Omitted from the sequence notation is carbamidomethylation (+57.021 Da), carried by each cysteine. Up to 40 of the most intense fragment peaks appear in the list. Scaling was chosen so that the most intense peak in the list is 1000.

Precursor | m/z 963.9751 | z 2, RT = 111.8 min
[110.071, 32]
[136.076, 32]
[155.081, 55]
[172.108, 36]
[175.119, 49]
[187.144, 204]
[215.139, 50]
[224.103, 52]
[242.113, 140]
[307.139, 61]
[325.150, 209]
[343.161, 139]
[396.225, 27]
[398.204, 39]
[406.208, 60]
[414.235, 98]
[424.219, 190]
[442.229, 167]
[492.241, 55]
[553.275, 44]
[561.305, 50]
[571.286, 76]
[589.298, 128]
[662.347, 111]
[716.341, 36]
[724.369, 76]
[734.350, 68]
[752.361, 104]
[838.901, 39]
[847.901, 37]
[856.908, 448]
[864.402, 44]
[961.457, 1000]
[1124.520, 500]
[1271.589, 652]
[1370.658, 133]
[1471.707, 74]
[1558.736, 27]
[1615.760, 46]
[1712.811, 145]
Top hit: TIPGSTVFYPSDAVSTER [99%]
Theoretical neutral mass: 1925.9371 Da; Error: -0.7 ppm; Explained intensity: 77%; Cleavages seen: 12 of 17; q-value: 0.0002; Protein: transketolase (AaeL_AAEL004434, A0A1S4F7W7); Residues: 444-461; Organism: Aedes aegypti; Residues the ladder does not order: T1-I2, S11-D12, A13-V14, S15-E17
Assigned peaks:
imm Y 136.076
internal PG 155.081
y1 175.119
a2 187.144
b2 215.139
internal PGS-H2O 224.103
internal PGS 242.113
internal PGST 343.161
internal PGSTV 442.229
y4 492.241
internal PGSTVF 589.298
y6 662.347
y16-H2O++ 847.901
y16++ 856.908
y8 864.402
y9 961.457
y10 1124.520
y11 1271.589
y12 1370.658
y13 1471.707
y14 1558.736
y15 1615.760
y16 1712.811

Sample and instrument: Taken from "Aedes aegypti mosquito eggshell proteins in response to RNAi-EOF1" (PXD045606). Species: Aedes aegypti aegypti. Sample details: material: eggshell from mature ovarian follicles; extract: 6 M guanidine hydrochloride extraction, gel band; time: 4 days after blood meal. Protease: trypsin. Instrument used: Q Exactive Plus.